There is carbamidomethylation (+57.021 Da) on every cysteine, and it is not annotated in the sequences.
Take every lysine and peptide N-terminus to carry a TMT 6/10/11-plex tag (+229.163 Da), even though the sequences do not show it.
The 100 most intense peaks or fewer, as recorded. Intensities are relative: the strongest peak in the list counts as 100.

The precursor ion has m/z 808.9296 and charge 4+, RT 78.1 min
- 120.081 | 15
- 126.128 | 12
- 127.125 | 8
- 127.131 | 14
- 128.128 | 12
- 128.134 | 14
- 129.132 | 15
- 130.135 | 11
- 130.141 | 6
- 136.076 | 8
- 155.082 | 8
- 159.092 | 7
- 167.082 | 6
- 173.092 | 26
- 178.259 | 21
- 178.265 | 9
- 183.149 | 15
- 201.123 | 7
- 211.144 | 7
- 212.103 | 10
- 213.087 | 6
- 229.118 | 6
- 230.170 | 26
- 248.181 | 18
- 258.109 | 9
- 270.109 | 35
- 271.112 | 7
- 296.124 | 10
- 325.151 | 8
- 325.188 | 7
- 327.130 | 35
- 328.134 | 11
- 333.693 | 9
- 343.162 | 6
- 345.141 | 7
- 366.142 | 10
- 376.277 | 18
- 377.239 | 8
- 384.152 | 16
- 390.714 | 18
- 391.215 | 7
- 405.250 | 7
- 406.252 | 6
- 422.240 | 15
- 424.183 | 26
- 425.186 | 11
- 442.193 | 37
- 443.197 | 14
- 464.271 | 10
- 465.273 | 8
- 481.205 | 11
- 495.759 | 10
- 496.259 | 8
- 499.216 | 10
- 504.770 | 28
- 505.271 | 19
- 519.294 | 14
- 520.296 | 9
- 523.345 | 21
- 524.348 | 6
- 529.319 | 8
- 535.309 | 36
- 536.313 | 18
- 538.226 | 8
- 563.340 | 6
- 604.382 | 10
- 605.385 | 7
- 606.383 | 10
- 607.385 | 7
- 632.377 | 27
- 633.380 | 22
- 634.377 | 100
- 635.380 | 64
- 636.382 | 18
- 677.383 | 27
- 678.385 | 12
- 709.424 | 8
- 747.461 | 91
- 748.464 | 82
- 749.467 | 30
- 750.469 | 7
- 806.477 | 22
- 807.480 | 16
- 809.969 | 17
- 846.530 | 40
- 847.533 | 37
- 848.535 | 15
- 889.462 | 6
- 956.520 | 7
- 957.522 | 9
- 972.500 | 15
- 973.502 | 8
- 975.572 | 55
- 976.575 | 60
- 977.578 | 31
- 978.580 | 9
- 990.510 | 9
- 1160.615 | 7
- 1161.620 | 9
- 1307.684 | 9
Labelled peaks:
imm. F: 120.081
reporter: 126.128
reporter: 127.125
reporter: 127.131
reporter: 128.128
reporter: 128.134
reporter: 129.132
reporter: 130.135
reporter: 130.141
y2-H2O: 155.082
y2: 173.092
internal-PL-CO: 183.149
internal-SL: 201.123
internal-PL: 211.144
internal-GGP: 212.103
internal-VE: 229.118
whole tag: 230.170
internal-QE: 258.109
y3-H2O: 270.109
y3-H2O iso1: 271.112
internal-PLN: 325.188
y4-H2O: 327.130
y4-H2O iso1: 328.134
internal-PSAS: 343.162
y4: 345.141
b1: 377.239
internal-PPPL: 405.250
internal-PPLN: 422.240
y5-H2O: 424.183
y5-H2O iso1: 425.186
y5: 442.193
y5 iso1: 443.197
b2: 464.271
y6-H2O: 481.205
y6: 499.216
internal-PPPLN: 519.294
internal-PPPLN iso1: 520.296
b3: 535.309
b3 iso1: 536.313
y7-H2O: 538.226
a4: 606.383
a4 iso1: 607.385
internal-PPPLNL: 632.377
internal-PPPLNL iso1: 633.380
b4: 634.377
b4 iso1: 635.380
b4 iso2: 636.382
b5: 747.461
b5 iso1: 748.464
b5 iso2: 749.467
b5 iso3: 750.469
b6: 846.530
b6 iso1: 847.533
b6 iso2: 848.535
b7: 975.572
b7 iso1: 976.575
b7 iso2: 977.578
b7 iso3: 978.580
First choice: FSAVLVEPPPLNLPSASLSSQELAGGPGDGP 90%
Monoisotopic mass: 3231.6866 Da; Error: +0.8 ppm; Share of listed intensity explained: 72%; Residues whose order the peaks leave open: P8-G25, G28-D29, G30-P31

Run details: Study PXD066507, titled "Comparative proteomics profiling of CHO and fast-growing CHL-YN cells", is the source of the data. The origin of the sample is Cricetulus griseus. Sample details: tmt channels: CHO-K1-IgG cells, CHL-YN-IgG cells, lung tissue (triplicates); fraction: 12. Digestion: trypsin. The fragmentation method was HCD, and the measurements were made on Orbitrap Fusion Lumos.